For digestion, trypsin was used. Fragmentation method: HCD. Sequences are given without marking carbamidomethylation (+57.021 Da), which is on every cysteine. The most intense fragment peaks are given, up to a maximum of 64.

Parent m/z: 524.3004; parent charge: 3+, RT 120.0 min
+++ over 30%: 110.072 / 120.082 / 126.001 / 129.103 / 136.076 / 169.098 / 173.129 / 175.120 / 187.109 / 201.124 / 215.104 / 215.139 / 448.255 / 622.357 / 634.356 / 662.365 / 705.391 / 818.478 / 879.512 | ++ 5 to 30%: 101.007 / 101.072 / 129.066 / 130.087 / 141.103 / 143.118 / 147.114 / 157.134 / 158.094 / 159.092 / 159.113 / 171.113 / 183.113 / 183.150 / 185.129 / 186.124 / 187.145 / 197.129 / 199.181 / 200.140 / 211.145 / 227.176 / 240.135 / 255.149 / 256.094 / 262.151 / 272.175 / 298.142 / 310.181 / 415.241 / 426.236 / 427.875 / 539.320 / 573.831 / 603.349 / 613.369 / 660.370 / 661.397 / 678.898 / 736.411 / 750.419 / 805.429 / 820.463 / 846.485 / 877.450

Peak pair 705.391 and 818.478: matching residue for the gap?
Observed difference: 113.087. Matching residue: leucine or isoleucine (L/I). Residue mass: 113.084.

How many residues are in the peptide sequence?
Length: 15 residues.

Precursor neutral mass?
1569.879 Da, the result of (m/z minus 1.00728) times 3.

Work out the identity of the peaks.
175.120 y1 +R | 262.151 y2 +S | 448.255 y4 +SV | 634.356 y6 +SV | 705.391 y7 +A | 818.478 y8 +L | 573.831 y11++ +AEK | 622.357 y12++ +P | 415.241 y12+++ | 678.898 y13++ +L | 736.411 y14++ +D | 215.104 b2 +VD | 158.094 y1-NH3 | 310.181 b3-H2O | 187.109 a2 | 298.142 internal-PAE | 426.236 internal-PAEK | 539.320 internal-PAEKL

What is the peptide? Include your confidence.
{"VDLPAEKLASVSVSR": "confident, 99%"}